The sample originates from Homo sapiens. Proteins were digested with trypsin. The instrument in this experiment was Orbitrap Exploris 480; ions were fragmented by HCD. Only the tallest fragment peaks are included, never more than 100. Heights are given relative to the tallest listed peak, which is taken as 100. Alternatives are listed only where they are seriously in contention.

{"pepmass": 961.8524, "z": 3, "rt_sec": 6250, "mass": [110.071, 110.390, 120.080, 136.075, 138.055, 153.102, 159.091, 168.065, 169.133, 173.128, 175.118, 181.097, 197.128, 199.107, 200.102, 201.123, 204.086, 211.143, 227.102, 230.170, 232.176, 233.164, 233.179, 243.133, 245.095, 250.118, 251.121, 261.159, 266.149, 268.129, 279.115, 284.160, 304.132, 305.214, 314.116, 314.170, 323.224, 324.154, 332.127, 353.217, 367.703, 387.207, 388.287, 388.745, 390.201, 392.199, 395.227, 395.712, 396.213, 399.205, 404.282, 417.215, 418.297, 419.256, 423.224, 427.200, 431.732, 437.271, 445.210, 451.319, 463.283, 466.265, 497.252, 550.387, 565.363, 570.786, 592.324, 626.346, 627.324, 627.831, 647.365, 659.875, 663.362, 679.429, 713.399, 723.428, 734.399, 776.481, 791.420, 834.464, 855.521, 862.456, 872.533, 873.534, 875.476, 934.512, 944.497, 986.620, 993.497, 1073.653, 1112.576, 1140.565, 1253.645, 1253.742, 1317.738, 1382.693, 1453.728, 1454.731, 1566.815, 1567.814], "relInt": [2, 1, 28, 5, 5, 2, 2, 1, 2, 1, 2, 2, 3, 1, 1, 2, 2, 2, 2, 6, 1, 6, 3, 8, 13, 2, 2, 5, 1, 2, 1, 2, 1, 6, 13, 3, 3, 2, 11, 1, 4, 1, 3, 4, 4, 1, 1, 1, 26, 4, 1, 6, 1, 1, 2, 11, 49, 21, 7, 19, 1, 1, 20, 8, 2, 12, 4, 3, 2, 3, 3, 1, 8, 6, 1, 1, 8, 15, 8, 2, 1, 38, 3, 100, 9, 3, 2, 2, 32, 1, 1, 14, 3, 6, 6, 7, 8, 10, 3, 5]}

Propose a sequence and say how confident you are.
(tmtpro)-GTEAAGAMFLEAIPM(ox)SIPPEVK(tmtpro) - firm

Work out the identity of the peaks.
120.080 -> Imm-F | 173.128 -> SI-CO internal | 199.107 -> PE-CO internal | 200.102 -> AAG internal | 201.123 -> SI internal | 211.143 -> IP internal | 227.102 -> PE internal | 233.164 -> FL-CO internal | 243.133 -> LE internal | 245.095 -> PM(ox) internal | 251.121 -> MF-CO internal | 261.159 -> FL internal | 279.115 -> MF internal | 305.214 -> cleaved tag | 314.116 -> PM(ox)S-H2O internal | 314.170 -> LEA internal | 324.154 -> PPE internal | 332.127 -> PM(ox)S internal | 388.745 -> y4++ | 390.201 -> FLE internal | 392.199 -> MFL internal | 395.227 -> SIPP internal | 423.224 -> PPEV internal | 437.271 -> y5++ | 445.210 -> IPM(ox)S internal | 451.319 -> y1 | 463.283 -> b2 | 550.387 -> y2 | 592.324 -> b3 | 663.362 -> b4 | 679.429 -> y3 | 734.399 -> b5 | 776.481 -> y4 | 791.420 -> b6 | 834.464 -> a7 | 855.521 -> y5-H2O | 862.456 -> b7 | 873.534 -> y5 | 986.620 -> y6 | 993.497 -> b8 | 1073.653 -> y7 | 1112.576 -> a9 | 1140.565 -> b9 | 1253.645 -> b10 | 1253.742 -> y9-CH4SO | 1317.738 -> y9 | 1382.693 -> b11 | 1453.728 -> b12 | 1454.731 -> b12 13C | 1566.815 -> b13 | 1567.814 -> b13 13C

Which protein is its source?
Alpha-1-antitrypsin (SERPINA1, P01009), residues 368 to 389.

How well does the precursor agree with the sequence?
Theoretical m/z 961.8546; mass error -2.3 ppm.

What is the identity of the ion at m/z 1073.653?
Ion: y7. m/z: 1073.653. Corresponds to the last 7 residues (SIPPEVK), charge 1+.

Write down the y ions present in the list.
y1, y2, y3, y4, y5, y6, y7 and y9.